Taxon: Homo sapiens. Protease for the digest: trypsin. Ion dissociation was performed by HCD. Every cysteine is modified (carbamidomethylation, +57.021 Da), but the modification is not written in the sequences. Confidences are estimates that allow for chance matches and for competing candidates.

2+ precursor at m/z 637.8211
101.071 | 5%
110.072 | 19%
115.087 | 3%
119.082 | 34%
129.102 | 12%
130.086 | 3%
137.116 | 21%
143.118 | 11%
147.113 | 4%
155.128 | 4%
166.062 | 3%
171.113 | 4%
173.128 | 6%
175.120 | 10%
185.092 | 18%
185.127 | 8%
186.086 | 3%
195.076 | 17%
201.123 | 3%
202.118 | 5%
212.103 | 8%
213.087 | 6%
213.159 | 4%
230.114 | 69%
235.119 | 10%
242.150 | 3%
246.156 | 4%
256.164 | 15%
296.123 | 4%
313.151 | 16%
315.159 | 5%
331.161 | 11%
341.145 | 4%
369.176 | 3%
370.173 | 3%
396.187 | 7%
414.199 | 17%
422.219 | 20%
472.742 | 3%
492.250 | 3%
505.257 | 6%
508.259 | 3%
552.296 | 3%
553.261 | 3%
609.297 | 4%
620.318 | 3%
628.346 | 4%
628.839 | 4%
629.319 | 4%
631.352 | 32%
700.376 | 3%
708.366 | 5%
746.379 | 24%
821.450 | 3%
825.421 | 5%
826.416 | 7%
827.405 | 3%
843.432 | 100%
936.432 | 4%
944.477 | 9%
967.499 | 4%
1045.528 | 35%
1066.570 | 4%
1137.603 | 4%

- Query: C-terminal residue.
  Arginine (R).

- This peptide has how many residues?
  Peptide length = 12 residues.

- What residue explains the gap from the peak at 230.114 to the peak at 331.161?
  The two peaks differ by 101.047; this matches threonine (T), residue mass 101.048.

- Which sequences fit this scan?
  TQTTPN(+0.98)GSLQAR
Reliability: 0.99

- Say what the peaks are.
  101.071 -> immonium Q; 173.128 -> internal SL-CO; 175.120 -> y1; 201.123 -> internal SL; 202.118 -> a2; 212.103 -> b2-H2O; 213.087 -> b2-NH3; 230.114 -> b2; 242.150 -> internal LQ; 246.156 -> y2; 313.151 -> b3-H2O; 331.161 -> b3; 414.199 -> b4-H2O; 422.219 -> y8++; 472.742 -> y9++; 631.352 -> y6; 746.379 -> y7; 825.421 -> y8-H2O; 843.432 -> y8; 944.477 -> y9; 1045.528 -> y10

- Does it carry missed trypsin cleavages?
  No missed cleavages.

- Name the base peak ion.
  The peak at m/z 843.432 is the ion y8, which here means the last 8 residues (PNGSLQAR), charge 1+.

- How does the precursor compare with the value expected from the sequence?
  From the calculated m/z, 637.8204, an error of +1.1 ppm follows.